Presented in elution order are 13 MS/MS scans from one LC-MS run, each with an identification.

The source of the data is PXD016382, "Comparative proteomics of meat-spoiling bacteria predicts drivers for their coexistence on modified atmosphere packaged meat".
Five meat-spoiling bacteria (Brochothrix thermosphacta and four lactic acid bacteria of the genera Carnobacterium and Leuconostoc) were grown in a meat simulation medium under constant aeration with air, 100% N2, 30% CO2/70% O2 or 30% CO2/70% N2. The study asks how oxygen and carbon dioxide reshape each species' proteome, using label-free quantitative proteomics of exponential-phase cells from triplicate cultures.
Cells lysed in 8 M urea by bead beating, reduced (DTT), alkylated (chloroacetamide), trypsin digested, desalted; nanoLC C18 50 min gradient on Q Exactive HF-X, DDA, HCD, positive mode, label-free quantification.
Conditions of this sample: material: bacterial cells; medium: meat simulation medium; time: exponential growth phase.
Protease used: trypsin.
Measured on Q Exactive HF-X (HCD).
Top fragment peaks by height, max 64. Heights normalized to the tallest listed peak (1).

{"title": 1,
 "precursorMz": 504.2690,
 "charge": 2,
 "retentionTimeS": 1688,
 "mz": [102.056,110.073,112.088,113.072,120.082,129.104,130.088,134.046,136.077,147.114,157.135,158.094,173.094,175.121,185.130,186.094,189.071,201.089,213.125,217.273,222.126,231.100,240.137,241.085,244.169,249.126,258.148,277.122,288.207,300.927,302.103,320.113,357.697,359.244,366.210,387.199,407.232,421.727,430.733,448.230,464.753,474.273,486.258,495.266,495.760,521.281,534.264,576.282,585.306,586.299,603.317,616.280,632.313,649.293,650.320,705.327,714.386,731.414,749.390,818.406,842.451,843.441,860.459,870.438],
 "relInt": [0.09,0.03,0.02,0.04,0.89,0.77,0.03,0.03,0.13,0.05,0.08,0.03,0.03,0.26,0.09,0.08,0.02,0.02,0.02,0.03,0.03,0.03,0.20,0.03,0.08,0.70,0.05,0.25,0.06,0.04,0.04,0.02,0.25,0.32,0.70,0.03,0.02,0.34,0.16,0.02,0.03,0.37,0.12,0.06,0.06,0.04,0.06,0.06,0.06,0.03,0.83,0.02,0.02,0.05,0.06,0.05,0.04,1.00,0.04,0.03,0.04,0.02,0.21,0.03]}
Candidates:
* FEKEDALR	99%
Error: +15.0 ppm
Intensity explained: 76%
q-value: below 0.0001
Marked peaks: y1 = 175.12, y2 = 288.21, y3 = 359.24, y4 = 474.27, y5 = 603.32, y6 = 731.41, y6++ = 366.21, y7 = 860.46, y7++ = 430.73, b2 = 277.12, b4 = 534.26, b5 = 649.29, y1-NH3 = 158.09, y5-H2O = 585.31, y6-NH3 = 714.39, y6-NH3++ = 357.70, y7-H2O = 842.45, y7-H2O++ = 421.73, a2 = 249.13, precursor-H2O++ = 495.27, internal AL-CO = 157.14, internal AL = 185.13, internal EK-H2O = 240.14, internal EK = 258.15, immonium E = 102.06, immonium R-NH3 = 112.09, immonium F = 120.08

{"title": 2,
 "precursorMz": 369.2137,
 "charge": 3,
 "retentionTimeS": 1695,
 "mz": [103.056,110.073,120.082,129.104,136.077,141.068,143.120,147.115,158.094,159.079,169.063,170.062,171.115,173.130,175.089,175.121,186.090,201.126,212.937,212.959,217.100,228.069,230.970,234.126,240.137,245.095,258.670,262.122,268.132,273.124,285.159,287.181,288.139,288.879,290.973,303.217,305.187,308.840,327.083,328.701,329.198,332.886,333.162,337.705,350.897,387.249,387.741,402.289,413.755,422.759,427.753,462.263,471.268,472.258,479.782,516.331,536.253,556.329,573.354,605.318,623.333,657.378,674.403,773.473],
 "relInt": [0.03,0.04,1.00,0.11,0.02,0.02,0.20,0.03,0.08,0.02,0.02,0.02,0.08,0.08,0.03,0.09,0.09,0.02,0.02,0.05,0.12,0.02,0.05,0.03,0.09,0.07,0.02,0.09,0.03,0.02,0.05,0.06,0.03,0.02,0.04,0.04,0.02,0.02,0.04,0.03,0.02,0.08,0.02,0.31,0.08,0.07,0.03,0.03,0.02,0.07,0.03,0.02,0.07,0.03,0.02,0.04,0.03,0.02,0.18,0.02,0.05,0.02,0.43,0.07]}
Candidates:
* FNAVTGNVKR	99%
Error: +13.8 ppm
Intensity explained: 72%
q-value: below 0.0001
Marked peaks: y1 = 175.12, y2 = 303.22, y3 = 402.29, y4 = 516.33, y4++ = 258.67, y5 = 573.35, y5++ = 287.18, y6 = 674.40, y6++ = 337.71, y7 = 773.47, y8++ = 422.76, y9++ = 479.78, b2 = 262.12, b3 = 333.16, y1-NH3 = 158.09, y5-NH3 = 556.33, y6-NH3 = 657.38, y6-H2O++ = 328.70, y8-H2O++ = 413.76, y9-NH3++ = 471.27, b2-NH3 = 245.10, a2 = 234.13, internal TG-H2O = 141.07, internal AV-CO = 143.12, internal TG = 159.08, internal AV = 171.12, internal VT-CO = 173.13, internal NA = 186.09, internal VT = 201.13, internal TGN = 273.12, internal NAV = 285.16, immonium F = 120.08

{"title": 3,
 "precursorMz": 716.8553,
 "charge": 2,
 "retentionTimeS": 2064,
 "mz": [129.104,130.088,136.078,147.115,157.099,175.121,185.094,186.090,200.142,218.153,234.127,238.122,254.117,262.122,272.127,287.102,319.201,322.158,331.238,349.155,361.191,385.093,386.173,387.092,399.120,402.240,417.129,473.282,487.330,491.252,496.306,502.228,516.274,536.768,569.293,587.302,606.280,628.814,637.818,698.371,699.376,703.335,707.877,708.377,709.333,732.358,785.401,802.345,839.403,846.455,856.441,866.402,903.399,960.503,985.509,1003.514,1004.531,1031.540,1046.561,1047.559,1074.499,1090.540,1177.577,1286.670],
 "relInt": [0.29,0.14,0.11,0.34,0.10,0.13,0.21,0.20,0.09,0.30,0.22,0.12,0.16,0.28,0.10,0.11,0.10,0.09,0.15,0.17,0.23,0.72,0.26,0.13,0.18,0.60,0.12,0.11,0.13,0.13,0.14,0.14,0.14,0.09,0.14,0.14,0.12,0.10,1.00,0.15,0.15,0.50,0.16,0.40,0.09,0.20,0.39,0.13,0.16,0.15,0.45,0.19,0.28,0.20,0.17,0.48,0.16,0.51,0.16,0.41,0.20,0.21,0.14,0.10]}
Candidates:
* ASPSSFASSDAHLR	99%
Error: +15.2 ppm
Intensity explained: 26%
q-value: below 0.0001
Marked peaks: y1 = 175.12, y4 = 496.31, y6 = 698.37, y7 = 785.40, y8 = 856.44, y9 = 1003.51, y10 = 1090.54, y11 = 1177.58, y12++ = 637.82, y10-H2O++ = 536.77, y12-H2O++ = 628.81, b3-H2O = 238.12, internal SPS-H2O = 254.12, internal SPS = 272.13
Probable second peptide in the scan: RFNEVTVNAPSAK, charge 2, m/z 716.89; its peaks: y1 = 147.12, y2 = 218.15, y4 = 402.24, y5 = 473.28, b7 = 846.46, b8 = 960.50, b9 = 1031.54, b12 = 1286.67

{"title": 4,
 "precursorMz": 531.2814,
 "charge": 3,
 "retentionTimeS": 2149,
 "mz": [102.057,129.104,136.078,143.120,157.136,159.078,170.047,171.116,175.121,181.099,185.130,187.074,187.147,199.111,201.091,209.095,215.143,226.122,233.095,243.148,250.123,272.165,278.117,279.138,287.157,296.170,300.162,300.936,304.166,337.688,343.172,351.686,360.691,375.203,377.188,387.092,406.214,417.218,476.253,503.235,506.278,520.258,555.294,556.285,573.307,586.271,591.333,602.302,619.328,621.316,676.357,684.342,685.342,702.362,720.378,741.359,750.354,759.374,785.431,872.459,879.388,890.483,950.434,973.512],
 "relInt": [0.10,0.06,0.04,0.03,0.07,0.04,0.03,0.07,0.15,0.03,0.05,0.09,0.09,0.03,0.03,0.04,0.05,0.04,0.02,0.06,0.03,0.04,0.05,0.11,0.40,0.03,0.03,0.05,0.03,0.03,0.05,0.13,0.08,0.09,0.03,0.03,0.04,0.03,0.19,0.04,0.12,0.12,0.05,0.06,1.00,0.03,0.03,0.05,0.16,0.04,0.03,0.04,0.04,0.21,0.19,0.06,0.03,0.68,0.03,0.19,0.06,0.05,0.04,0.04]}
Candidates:
* NKYNVTIGEPTAER	99%
Error: +13.9 ppm
Intensity explained: 83%
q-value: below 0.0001
Marked peaks: y1 = 175.12, y2 = 304.17, y3 = 375.20, y4 = 476.25, y5 = 573.31, y5++ = 287.16, y7 = 759.37, y8 = 872.46, y9 = 973.51, b2 = 243.15, b3 = 406.21, b4 = 520.26, b5 = 619.33, b6 = 720.38, b6++ = 360.69, b8 = 890.48, y5-H2O = 555.29, y5-NH3 = 556.29, y6-H2O = 684.34, y7-H2O = 741.36, b2-NH3 = 226.12, b4-NH3 = 503.24, b5-NH3 = 602.30, b6-H2O = 702.36, b6-H2O++ = 351.69, a5 = 591.33, internal IG-CO = 143.12, internal GE-CO = 159.08, internal IG = 171.12, internal PT-H2O = 181.10, internal GE = 187.07, internal TI-CO = 187.15, internal PT = 199.11, internal AE = 201.09, internal TI = 215.14, internal YN-CO = 250.12, internal TIG = 272.17, internal YN = 278.12, internal IGE = 300.16, internal YNV = 377.19, immonium E = 102.06, immonium Y = 136.08

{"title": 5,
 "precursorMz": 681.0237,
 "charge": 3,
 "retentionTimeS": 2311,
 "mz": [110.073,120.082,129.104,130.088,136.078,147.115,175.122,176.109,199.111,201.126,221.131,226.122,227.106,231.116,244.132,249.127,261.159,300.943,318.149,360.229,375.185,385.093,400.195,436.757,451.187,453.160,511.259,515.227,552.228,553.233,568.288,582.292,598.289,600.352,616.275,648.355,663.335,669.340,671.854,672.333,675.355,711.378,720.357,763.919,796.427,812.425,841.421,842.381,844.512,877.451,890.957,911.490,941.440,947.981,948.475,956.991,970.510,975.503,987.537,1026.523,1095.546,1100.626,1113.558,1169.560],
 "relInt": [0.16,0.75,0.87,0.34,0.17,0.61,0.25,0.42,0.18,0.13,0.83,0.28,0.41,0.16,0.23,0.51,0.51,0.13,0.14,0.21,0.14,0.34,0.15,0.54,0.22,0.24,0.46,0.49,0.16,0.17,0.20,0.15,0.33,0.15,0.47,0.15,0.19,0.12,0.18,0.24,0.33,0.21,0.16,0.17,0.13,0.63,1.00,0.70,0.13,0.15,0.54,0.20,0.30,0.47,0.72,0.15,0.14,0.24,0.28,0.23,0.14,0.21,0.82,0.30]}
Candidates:
* GRADDTPEVIDNRLEVNK	99%
Error: +12.6 ppm
Intensity explained: 51%
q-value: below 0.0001
Marked peaks: y1 = 147.12, y2 = 261.16, y3 = 360.23, y7++ = 436.76, y8 = 987.54, y9 = 1100.63, y10++ = 600.35, y13++ = 763.92, b4 = 400.20, b5 = 515.23, b6 = 616.28, b8 = 842.38, b9 = 941.44, b11 = 1169.56, b13++ = 720.36, b15++ = 841.42, b16++ = 890.96, b17++ = 947.98, y1-H2O = 129.10, y1-NH3 = 130.09, y2-NH3 = 244.13, y8-NH3 = 970.51, y14-H2O++ = 812.43, precursor-NH3+++ = 675.36, b17++ 13C = 948.48

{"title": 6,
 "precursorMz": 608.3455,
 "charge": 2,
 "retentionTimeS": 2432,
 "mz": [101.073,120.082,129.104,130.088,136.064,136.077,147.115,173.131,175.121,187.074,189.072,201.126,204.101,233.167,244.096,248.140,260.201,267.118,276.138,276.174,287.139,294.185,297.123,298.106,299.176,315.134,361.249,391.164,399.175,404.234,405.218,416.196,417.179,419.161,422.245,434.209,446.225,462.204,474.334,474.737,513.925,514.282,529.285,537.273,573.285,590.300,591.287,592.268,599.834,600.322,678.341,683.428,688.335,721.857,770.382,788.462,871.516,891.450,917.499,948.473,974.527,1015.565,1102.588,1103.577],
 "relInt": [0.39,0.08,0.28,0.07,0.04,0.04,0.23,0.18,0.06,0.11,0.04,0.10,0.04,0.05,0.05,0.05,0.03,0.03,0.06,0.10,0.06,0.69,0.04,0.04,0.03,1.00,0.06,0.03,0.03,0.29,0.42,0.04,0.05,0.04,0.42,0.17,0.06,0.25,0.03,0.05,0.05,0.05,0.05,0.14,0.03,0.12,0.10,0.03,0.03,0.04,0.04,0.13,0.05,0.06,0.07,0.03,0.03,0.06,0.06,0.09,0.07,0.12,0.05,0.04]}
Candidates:
* IGQENAEITIK	90%
Error: +21.2 ppm
Intensity explained: 18%
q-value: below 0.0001
Marked peaks: y1 = 147.12, y2 = 260.20, y3 = 361.25, y4 = 474.33, y7 = 788.46, y8 = 917.50, y10 = 1102.59, b3 = 299.18, y1-H2O = 129.10, y1-NH3 = 130.09, y9-H2O++ = 514.28, immonium Q = 101.07

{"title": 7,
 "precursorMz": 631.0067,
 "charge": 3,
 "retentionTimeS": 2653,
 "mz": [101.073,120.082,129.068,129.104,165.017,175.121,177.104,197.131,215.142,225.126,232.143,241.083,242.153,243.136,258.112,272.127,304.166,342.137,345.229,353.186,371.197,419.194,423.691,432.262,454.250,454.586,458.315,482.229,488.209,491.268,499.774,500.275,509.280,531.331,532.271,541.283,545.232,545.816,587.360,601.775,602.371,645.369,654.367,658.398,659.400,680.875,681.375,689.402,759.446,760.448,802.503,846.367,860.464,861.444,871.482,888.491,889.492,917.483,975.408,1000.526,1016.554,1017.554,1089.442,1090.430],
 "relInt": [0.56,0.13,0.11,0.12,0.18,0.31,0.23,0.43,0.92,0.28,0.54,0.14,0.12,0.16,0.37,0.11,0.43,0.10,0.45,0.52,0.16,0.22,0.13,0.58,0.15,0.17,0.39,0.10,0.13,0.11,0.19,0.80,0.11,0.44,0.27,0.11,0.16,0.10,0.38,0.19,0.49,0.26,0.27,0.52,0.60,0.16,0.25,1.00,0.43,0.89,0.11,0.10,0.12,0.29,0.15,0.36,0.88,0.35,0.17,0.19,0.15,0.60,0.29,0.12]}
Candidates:
* KIDTTTSNLGSQLIDER	90%
Error: +15.2 ppm
Intensity explained: 13%
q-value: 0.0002
Marked peaks: y1 = 175.12, y2 = 304.17, y3 = 419.19, y5 = 645.37, y7 = 860.46, y8 = 917.48, b8 = 861.44, immonium Q = 101.07
Probable second peptide in the scan: EIQETAEILGR, charge 2, m/z 629.84; its peaks: y2 = 232.14, b2 = 243.14, y3 = 345.23, b3 = 371.20, y4 = 458.32, y5 = 587.36, y6 = 658.40, y7 = 759.45, y8 = 888.49, y9 = 1016.55

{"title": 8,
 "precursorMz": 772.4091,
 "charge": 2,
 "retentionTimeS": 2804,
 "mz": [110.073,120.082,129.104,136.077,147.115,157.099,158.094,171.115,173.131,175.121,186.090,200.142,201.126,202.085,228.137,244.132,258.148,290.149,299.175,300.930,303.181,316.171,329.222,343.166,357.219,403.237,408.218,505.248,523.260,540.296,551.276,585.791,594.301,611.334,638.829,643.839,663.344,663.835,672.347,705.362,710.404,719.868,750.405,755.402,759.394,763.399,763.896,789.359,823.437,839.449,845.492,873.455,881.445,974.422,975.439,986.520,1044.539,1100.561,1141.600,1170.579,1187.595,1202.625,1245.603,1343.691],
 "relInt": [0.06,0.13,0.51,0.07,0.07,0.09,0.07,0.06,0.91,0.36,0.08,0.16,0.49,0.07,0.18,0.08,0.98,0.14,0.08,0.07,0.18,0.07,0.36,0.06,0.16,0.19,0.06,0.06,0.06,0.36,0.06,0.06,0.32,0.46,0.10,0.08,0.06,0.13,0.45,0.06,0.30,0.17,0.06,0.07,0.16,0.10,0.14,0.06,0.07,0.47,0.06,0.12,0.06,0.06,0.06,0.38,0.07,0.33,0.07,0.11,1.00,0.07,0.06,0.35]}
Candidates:
* SIGVSNFEVAHLDR	99%
Error: +15.9 ppm
Intensity explained: 79%
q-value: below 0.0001
Marked peaks: y1 = 175.12, y2 = 290.15, y3 = 403.24, y4 = 540.30, y5 = 611.33, y6 = 710.40, y7 = 839.45, y8 = 986.52, y9 = 1100.56, y10 = 1187.60, y10++ = 594.30, y11++ = 643.84, y12 = 1343.69, y12++ = 672.35, b2 = 201.13, b3 = 258.15, b4 = 357.22, b7 = 705.36, y1-NH3 = 158.09, y10-NH3 = 1170.58, y10-NH3++ = 585.79, y12-H2O++ = 663.34, y12-NH3++ = 663.84, a2 = 173.13, a4 = 329.22, precursor-H2O++ = 763.40, precursor-NH3++ = 763.90, internal GV-CO = 129.10, internal GV = 157.10, internal IG = 171.12, internal SN = 202.09, internal GVS = 244.13, immonium H = 110.07, immonium F = 120.08

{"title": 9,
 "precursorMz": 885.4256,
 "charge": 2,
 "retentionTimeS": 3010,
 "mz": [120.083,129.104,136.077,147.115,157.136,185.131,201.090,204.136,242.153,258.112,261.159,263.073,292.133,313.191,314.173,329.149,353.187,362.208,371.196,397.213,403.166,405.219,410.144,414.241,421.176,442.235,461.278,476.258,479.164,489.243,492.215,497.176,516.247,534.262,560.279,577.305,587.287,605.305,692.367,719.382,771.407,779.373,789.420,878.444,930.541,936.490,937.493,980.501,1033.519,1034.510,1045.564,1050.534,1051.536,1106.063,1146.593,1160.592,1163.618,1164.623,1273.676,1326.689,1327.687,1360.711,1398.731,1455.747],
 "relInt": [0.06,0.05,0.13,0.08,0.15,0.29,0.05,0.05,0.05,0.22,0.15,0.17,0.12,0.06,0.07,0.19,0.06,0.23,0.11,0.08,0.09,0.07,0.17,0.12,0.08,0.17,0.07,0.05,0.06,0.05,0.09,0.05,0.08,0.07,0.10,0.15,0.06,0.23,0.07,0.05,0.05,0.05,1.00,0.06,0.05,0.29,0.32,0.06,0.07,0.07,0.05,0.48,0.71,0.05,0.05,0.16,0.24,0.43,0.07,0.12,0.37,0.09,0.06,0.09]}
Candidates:
* M[+15.9949]DFSIDDAQETGAIIK	90%
Error: +10.0 ppm
Intensity explained: 11%
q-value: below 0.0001
Marked peaks: y1 = 147.12, y9 = 930.54, y10 = 1045.56, y11 = 1160.59, y12 = 1273.68, y13 = 1360.71, b2 = 263.07, b3 = 410.14, b4 = 497.18, y1-H2O = 129.10, b4-H2O = 479.16, immonium F = 120.08
Probable second peptide in the scan: LAEGAYINFPSGSVTGGK, charge 2, m/z 884.46; its peaks: b2 = 185.13, y2 = 204.14, y3 = 261.16, b3 = 314.17, y4 = 362.21, b4 = 371.20, b5 = 442.24, y5 = 461.28, y8 = 692.37, y9 = 789.42, y10 = 936.49, y11 = 1050.53, y12 = 1163.62, y13 = 1326.69

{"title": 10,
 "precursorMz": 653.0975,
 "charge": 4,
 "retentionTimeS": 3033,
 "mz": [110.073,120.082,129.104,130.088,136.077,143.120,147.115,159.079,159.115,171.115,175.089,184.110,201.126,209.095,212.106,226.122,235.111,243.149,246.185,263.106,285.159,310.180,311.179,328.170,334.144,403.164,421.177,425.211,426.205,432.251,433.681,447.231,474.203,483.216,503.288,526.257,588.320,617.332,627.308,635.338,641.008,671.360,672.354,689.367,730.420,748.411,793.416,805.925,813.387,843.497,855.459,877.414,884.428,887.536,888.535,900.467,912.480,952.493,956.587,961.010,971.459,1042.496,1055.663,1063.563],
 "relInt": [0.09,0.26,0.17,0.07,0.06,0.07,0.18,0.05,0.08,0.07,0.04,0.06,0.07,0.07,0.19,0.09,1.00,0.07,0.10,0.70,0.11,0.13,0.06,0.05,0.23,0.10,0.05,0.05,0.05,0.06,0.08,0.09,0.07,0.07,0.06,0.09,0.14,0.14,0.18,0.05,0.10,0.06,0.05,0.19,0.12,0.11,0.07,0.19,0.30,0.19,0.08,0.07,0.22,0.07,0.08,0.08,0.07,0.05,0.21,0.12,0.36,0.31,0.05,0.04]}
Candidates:
* NKPTFTPNVDMGDHVIIINAGEVK	99%
Error: +11.1 ppm
Intensity explained: 37%
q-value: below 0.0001
Marked peaks: y1 = 147.12, y2 = 246.19, y4 = 432.25, y5 = 503.29, y6 = 617.33, y7 = 730.42, y8 = 843.50, y9 = 956.59, y10 = 1055.66, y14++ = 748.41, y15++ = 805.93, y16++ = 855.46, y17++ = 912.48, y18++ = 961.01, y18+++ = 641.01, b2 = 243.15, b5 = 588.32, b6 = 689.37, b8 = 900.47, y1-H2O = 129.10, y1-NH3 = 130.09, y18-NH3++ = 952.49, b2-NH3 = 226.12, b6-H2O = 671.36, internal PNVD = 426.21, internal PTFT = 447.23, immonium H = 110.07, immonium F = 120.08
Probable second peptide in the scan: DFASAWTTDYK, charge 2, m/z 652.80; its peaks: b2 = 263.11, y2 = 310.18, b3 = 334.14, b4 = 421.18, y3 = 425.21, y4 = 526.26, y5 = 627.31, y6 = 813.39, y7 = 884.43, y8 = 971.46, y9 = 1042.50

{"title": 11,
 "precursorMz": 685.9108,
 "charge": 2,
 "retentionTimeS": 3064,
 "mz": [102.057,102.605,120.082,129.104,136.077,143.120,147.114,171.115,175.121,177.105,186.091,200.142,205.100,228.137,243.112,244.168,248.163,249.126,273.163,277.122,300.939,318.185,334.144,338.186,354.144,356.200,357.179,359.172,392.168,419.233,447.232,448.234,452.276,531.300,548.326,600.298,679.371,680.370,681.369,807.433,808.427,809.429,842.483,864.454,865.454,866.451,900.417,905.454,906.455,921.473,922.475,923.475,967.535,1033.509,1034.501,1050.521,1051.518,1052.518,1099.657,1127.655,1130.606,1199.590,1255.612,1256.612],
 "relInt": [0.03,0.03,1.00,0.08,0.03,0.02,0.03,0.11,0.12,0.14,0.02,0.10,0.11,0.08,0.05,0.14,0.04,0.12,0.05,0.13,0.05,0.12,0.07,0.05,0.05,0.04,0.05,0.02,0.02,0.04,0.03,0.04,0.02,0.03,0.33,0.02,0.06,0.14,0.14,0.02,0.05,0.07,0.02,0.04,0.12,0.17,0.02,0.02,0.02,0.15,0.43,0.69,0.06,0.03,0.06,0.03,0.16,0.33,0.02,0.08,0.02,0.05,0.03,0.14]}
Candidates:
* RSDGILTVLTAPK	90%
Error: +10.3 ppm
Intensity explained: 6%
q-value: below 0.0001
Marked peaks: y1 = 147.11, y2 = 244.17, b3 = 359.17, b8 = 842.48, b11 = 1127.66, y1-H2O = 129.10, a11 = 1099.66

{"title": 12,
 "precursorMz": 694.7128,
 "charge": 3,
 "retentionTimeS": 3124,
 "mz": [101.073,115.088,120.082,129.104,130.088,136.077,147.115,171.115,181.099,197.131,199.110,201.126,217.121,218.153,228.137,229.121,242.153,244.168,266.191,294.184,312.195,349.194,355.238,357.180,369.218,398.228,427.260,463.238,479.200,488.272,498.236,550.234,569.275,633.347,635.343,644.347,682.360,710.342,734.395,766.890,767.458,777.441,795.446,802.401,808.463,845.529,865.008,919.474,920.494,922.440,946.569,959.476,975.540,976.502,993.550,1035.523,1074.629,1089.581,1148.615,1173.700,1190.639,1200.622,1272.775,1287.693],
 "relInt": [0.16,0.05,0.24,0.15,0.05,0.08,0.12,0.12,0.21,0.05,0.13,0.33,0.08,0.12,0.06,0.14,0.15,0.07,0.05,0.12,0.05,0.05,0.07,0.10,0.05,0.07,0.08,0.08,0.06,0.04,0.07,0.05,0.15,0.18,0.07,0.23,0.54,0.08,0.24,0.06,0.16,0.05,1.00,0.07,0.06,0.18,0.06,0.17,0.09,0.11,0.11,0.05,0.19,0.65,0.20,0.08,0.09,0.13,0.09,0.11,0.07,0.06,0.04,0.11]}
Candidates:
* ERPDAILPTLGGQTGLNMAK	99%
Error: +10.9 ppm
Intensity explained: 69%
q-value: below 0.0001
Marked peaks: y1 = 147.12, y2 = 218.15, y3 = 349.19, y4 = 463.24, y6 = 633.35, y7 = 734.40, y9 = 919.47, y10 = 976.50, y11 = 1089.58, y12 = 1190.64, y13 = 1287.69, y13++ = 644.35, b4 = 498.24, b5 = 569.28, b6 = 682.36, b7 = 795.45, b7++ = 398.23, b9 = 993.55, y1-H2O = 129.10, y1-NH3 = 130.09, y2-NH3 = 201.13, y10-NH3 = 959.48, y13-H2O++ = 635.34, b7-H2O = 777.44, b9-H2O = 975.54, b9-H2O++ = 488.27, internal LG = 171.12, internal PT-H2O = 181.10, internal PT = 199.11, internal LN = 228.14, internal LPT-H2O = 294.18, internal LPT = 312.20, internal PTLG = 369.22, immonium Q = 101.07

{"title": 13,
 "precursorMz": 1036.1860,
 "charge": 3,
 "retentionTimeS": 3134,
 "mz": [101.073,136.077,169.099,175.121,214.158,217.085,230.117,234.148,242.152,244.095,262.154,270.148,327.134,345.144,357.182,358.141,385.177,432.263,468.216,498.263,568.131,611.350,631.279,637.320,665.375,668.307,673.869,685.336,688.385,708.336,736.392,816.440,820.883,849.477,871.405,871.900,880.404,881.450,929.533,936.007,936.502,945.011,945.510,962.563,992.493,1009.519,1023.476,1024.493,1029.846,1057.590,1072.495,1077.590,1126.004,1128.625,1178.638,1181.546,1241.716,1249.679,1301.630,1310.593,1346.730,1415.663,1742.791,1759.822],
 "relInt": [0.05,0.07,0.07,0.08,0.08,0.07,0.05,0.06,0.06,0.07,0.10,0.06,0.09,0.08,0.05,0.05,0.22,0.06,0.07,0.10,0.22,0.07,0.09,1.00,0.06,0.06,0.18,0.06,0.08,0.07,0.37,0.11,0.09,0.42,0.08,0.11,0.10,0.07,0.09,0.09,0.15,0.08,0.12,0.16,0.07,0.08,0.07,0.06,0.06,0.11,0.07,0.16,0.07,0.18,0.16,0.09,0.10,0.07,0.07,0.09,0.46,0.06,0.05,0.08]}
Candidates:
* QTDPSRPVQYEGGGADTPATDIIVPMYAR at M+1	90%
Intensity explained: 69%
Marked peaks: y1 = 175.12, y5 = 637.32, y6 = 736.39, y7 = 849.48, y8 = 962.56, y9 = 1077.59, y10 = 1178.64, y11 = 1249.68, y12 = 1346.73, y12++ = 673.87, b2 = 230.12, b3 = 345.14, b6 = 685.34, b8 = 881.45, b9 = 1009.52, b11 = 1301.63, b13 = 1415.66, b13++ = 708.34, b17 = 1759.82, b17++ = 880.40, b21++ = 1072.50, b3-H2O = 327.13, b6-NH3 = 668.31, b9-NH3 = 992.49, b16-H2O++ = 820.88, b17-NH3 = 1742.79, b17-H2O++ = 871.41, b17-NH3++ = 871.90, a1 = 101.07, precursor-H2O+++ = 1029.85, internal PA = 169.10, internal TD = 217.09, internal EGG = 244.10, internal TPA = 270.15, internal ADTP = 385.18, internal PATDI = 498.26, internal PATDII = 611.35, immonium Y = 136.08